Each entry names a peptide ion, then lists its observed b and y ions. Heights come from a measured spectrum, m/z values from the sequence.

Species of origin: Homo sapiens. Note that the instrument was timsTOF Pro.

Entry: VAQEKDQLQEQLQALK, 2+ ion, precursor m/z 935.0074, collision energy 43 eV
299.171 0.23 <b3>
331.234 0.38 <y3>
428.214 0.55 <b4>
459.293 0.59 <y4>
556.309 0.33 <b5>
572.377 0.51 <y5>
671.336 0.65 <b6>
700.435 1.00 <y6>
799.394 0.20 <b7>
829.478 0.56 <y7>
912.479 0.07 <b8>
957.536 0.23 <y8>
1040.537 0.15 <b9>
1070.620 0.08 <y9>
1169.580 0.08 <b10>
1198.679 0.07 <y10>
1313.706 0.23 <y11>
1441.801 0.25 <y12>
1538.781 0.27 <b13>

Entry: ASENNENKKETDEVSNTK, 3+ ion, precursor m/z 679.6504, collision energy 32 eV
248.160 0.56 <y2>
362.203 0.30 <y3>
396.690 0.43 <y7^2+>
402.162 0.20 <b4>
449.235 1.00 <y4>
508.244 0.48 <b9^2+>
516.205 0.48 <b5>
548.304 0.47 <y5>
572.765 0.29 <b10^2+>
575.783 0.37 <y10^2+>
623.289 0.22 <b11^2+>
639.830 0.60 <y11^2+>
677.346 0.31 <y6>
680.802 0.97 <b12^2+>
745.324 0.30 <b13^2+>
761.373 0.36 <y13^2+>
792.373 0.08 <y7>
818.395 0.69 <y14^2+>
838.374 0.59 <b15^2+>
875.416 0.09 <y15^2+>
887.385 0.25 <b8>
893.421 0.50 <y8>
895.395 0.18 <b16^2+>
939.937 0.58 <y16^2+>
945.919 0.31 <b17^2+>
983.453 0.41 <y17^2+>
1022.464 0.22 <y9>
1150.559 0.08 <y10>

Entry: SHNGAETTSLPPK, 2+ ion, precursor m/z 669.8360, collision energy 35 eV
339.141 1.00 <b3>
467.200 0.76 <b5>
596.242 0.62 <b6>
743.430 0.48 <y7>
872.472 0.25 <y8>
1000.531 0.44 <y10>

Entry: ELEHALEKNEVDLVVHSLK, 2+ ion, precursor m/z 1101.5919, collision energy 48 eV
260.197 0.29 <y2>
484.288 0.12 <y4>
580.273 1.00 <b5>
693.357 0.73 <b6>
795.509 0.61 <y7>
1009.604 0.12 <y9>
1292.648 0.12 <b11>
1380.785 0.38 <y12>

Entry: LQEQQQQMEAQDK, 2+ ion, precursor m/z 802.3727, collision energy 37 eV
242.150 0.24 <b2>
262.140 0.78 <y2>
371.193 0.60 <b3>
390.198 0.47 <y3>
461.235 1.00 <y4>
499.251 0.34 <b4>
590.278 0.62 <y5>
627.310 0.74 <b5>
721.319 0.23 <y6>
755.368 0.11 <b6>
849.377 0.51 <y7>
883.427 0.32 <b7>
977.436 0.63 <y8>
1014.467 0.28 <b8>
1105.494 0.57 <y9>
1490.654 0.14 <y12>

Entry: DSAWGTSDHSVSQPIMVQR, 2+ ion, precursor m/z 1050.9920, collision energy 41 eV
303.178 1.00 <y2>
402.246 0.67 <y3>
517.204 0.51 <b5>
533.286 0.47 <y4>
618.252 0.45 <b6>
743.423 0.45 <y6>
820.311 0.43 <b8>
957.370 0.45 <b9>
958.514 0.53 <y8>
1057.582 0.20 <y9>
1143.470 0.61 <b11>
1281.673 0.20 <y11>
1358.561 0.20 <b13>
1396.700 0.49 <y12>

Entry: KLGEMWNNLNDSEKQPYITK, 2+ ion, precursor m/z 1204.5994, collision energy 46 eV
248.160 0.80 <y2>
428.250 0.54 <b4>
559.291 1.00 <b5>
621.361 0.51 <y5>
749.419 0.31 <y6>
877.514 0.43 <y7>
1093.589 0.44 <y9>
1200.583 0.19 <b10>
1531.685 0.36 <b13>
1659.780 0.36 <b14>

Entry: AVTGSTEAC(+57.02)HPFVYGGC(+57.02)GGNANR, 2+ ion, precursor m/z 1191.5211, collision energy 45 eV
360.199 0.57 <y3>
531.263 0.42 <y5>
588.285 0.15 <y6>
646.304 0.57 <b7>
862.358 0.94 <y9>
877.372 0.66 <b9>
1124.490 1.00 <y11>
1368.611 0.43 <y13>
1505.670 0.37 <y14>
1634.727 0.32 <b16>
1665.701 0.18 <y15>

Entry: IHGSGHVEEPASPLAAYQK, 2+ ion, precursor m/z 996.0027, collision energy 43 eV
395.204 1.00 <b4>
509.272 0.34 <y4>
946.438 0.39 <b9>
1045.568 0.25 <y10>
1201.560 0.36 <b12>
1482.734 0.41 <b15>
1553.771 0.36 <b16>

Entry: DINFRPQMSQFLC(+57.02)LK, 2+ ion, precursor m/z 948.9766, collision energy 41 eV
260.197 0.42 <y2>
420.228 0.49 <y3>
490.230 0.10 <b4>
533.312 0.56 <y4>
646.331 0.25 <b5>
680.380 1.00 <y5>
743.383 0.58 <b6>
871.442 0.56 <b7>
895.471 0.11 <y7>
1089.515 0.10 <b9>
1217.573 0.21 <b10>
1251.622 0.84 <y10>
1364.642 0.71 <b11>
1477.726 0.25 <b12>